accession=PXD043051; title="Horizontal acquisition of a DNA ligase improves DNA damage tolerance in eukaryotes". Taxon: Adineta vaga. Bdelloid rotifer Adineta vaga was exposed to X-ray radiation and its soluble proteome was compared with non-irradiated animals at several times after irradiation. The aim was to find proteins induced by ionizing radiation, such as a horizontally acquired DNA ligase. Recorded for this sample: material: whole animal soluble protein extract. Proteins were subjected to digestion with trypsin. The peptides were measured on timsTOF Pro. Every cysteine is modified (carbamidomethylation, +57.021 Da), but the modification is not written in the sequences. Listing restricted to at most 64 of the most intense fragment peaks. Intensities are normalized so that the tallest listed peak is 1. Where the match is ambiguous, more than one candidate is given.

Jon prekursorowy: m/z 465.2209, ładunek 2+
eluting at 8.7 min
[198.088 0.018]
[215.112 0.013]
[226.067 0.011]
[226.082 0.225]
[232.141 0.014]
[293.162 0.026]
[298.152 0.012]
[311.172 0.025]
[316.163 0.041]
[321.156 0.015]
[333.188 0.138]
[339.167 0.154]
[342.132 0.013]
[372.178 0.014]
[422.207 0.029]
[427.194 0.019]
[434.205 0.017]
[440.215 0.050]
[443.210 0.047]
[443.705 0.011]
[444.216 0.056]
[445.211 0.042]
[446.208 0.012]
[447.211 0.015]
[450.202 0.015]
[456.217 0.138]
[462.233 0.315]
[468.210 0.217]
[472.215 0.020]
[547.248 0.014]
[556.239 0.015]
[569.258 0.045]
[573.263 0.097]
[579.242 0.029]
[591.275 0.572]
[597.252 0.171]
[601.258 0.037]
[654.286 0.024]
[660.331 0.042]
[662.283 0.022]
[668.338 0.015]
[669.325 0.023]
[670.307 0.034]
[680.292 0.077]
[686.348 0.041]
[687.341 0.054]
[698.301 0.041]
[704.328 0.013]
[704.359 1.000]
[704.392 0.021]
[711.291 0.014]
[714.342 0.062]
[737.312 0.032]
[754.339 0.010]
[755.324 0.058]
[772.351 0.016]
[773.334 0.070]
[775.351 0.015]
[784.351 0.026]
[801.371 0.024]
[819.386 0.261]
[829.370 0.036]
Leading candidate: QD[Dehydrated]LEETGR 85%
Formula: C37H60N12O16
Calculated monoisotopic mass: 928.4250 Da
Error: +2.4 ppm
Explained intensity: 80%
Cleavages seen: 7 of 7
Assignments:
- y6, 704.359
- y5, 591.275
- y4, 462.233
- b2, 226.082
- b4, 468.210
- b5, 597.252
- b3, 339.167
- p-H2O(2+), 456.217
- y3, 333.188
- y5-H2O, 573.263
- b6-H2O, 680.292
- b7, 755.324
- y4-H2O, 444.216
- y6-NH3, 687.341
- a4, 440.215
- a5, 569.258
- y4-NH3, 445.211
- b6, 698.301
- y6-H2O, 686.348
- y3-NH3, 316.163
- a6, 670.307
- b7-H2O, 737.312
- b5-H2O, 579.242
- y7-NH3, 784.351
- a3, 311.172
- y7, 801.371
- a2, 198.088
- b4-H2O, 450.202
- b3-H2O, 321.156
- y2, 232.141
- int. LEE, 372.178
- y2-NH3, 215.112